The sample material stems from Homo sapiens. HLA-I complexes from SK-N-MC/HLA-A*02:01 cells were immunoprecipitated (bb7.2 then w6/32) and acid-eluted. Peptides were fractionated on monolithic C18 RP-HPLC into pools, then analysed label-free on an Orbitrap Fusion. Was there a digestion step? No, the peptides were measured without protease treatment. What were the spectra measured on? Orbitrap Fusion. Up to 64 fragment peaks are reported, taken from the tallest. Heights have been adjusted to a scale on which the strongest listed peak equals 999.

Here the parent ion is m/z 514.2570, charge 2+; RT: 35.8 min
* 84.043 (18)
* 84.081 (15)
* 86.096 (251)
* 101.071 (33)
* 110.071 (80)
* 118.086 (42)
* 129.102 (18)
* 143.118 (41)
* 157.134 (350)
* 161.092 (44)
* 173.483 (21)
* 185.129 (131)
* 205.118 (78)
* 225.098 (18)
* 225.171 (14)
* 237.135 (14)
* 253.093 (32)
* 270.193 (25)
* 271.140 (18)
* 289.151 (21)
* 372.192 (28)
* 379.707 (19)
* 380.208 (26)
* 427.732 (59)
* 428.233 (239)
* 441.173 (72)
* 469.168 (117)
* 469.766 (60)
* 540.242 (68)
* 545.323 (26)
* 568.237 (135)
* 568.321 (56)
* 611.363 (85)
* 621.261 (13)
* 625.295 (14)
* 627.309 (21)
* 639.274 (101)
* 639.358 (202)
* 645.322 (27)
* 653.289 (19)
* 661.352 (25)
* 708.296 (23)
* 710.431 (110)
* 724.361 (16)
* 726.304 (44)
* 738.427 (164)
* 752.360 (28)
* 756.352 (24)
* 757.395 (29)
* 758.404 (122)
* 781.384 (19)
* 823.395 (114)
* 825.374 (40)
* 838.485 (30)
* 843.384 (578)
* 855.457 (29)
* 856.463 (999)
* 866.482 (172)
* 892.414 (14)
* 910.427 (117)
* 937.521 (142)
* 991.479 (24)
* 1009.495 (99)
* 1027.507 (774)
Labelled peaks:
m/z 84.043: Imm-E-H2O
m/z 86.096: Imm-L/I
m/z 110.071: Imm-H
m/z 118.086: y1
m/z 157.134: a2
m/z 185.129: b2
m/z 205.118: y2
m/z 469.168: int. SEDH
m/z 625.295: a6
m/z 627.309: y6
m/z 653.289: b6
m/z 724.361: a7
m/z 752.360: b7
m/z 756.352: y7
m/z 823.395: b8
m/z 825.374: y8-H2O
m/z 843.384: y8
m/z 892.414: b9-H2O
m/z 910.427: b9
m/z 1027.507: precursor
Peptide matches:
1) AISEDHVASV | 0.99
PTMs: none | Elemental formula: C43H70N12O17 | Calculated monoisotopic mass: 1026.4982 Da | Intensity explained: 44% | Protein match: Echinoderm microtubule-associated protein-like 4 (EML4, Q9HC35) | Residues: 53-62 | Precursor neutral mass: 1026.499 Da